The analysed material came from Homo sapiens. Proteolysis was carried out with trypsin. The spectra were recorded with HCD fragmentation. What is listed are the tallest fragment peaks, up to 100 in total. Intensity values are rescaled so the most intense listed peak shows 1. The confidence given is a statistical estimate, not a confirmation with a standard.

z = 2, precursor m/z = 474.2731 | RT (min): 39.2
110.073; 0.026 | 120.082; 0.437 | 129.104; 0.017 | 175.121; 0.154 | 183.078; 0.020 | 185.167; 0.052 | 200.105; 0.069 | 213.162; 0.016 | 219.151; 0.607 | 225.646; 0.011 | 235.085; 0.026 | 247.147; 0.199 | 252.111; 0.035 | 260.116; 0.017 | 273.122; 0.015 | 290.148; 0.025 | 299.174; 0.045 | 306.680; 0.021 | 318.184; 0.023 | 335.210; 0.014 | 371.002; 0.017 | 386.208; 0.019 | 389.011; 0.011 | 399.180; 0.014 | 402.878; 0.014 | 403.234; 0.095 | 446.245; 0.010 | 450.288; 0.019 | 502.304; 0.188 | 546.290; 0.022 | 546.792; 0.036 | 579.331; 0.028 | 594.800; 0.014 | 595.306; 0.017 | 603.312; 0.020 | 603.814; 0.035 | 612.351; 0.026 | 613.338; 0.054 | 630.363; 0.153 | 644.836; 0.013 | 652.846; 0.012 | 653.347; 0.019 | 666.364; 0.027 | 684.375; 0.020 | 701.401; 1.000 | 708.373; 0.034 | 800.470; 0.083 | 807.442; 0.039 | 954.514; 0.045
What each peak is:
imm F 120.082
y1 175.121
internal-VL-28 185.167
internal-AQ 200.105
internal-VL 213.162
a2 219.151
b2 247.147
y2-17 273.122
y2 290.148
internal-VAQ 299.174
y5-18(2+) 306.680
b3 318.184
y3-17 386.208
y3 403.234
b4 446.245
y4 502.304
y5-18 612.351
y5-17 613.338
y5 630.363
y6-17 684.375
y6 701.401
y7 800.470
Candidates, best first: {"FVAQVLDR": 0.99}
Mods: none
Formula: C43H70N12O12
Calculated mass: 946.5236 Da
Precursor error: +8.5 ppm